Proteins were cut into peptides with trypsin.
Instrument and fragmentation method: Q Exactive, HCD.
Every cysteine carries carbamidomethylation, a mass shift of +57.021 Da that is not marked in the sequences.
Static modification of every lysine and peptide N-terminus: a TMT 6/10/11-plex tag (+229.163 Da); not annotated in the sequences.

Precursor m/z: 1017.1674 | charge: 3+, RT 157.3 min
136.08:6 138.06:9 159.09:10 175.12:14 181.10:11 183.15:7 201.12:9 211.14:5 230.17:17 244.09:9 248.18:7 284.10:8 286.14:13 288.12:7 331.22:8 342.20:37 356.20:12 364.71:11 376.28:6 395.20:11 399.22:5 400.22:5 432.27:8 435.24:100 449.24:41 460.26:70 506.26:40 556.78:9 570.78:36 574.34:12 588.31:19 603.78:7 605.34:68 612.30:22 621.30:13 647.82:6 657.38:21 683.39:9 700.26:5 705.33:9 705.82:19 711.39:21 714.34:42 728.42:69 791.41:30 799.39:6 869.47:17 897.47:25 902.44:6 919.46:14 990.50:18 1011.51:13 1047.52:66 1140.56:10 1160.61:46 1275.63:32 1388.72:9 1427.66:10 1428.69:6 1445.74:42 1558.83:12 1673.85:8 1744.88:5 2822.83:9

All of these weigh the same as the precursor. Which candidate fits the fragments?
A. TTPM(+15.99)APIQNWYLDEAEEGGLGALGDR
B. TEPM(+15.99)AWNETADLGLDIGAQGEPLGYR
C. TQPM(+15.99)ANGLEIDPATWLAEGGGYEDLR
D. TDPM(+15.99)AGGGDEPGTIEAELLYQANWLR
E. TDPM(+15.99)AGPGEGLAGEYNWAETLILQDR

B; TEPM(+15.99)AWNETADLGLDIGAQGEPLGYR. Matching b and y ions: 4 for A, 16 for B, 2 for C, 3 for D and 2 for E.

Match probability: 0.99
Peak assignments:
- 175.12: y1
- 395.20: y3
- 605.34: y5
- 791.41: y7
- 919.46: y8
- 990.50: y9
- 1047.52: y10
- 1160.61: y11
- 1275.63: y12
- 1388.72: y13
- 1445.74: y14
- 1558.83: y15
- 1673.85: y16
- 1744.88: y17
- 331.22: b1
- 460.26: b2
- 588.31: y5-17
- 902.44: y8-17
- 711.39: b5-64
- 897.47: b6-64
- 1011.51: b7-64
- 1140.56: b8-64
- 1427.66: b11-64
- 432.27: a2
- 183.15: internal PL-28
- 211.14: internal PL
- 244.09: internal NE
- 286.14: internal DLG
- 288.12: internal TAD
- 342.20: internal LDI
- 399.22: internal DLGL
- 136.08: imm. Y
- 159.09: imm. W
- 230.17: cleaved tag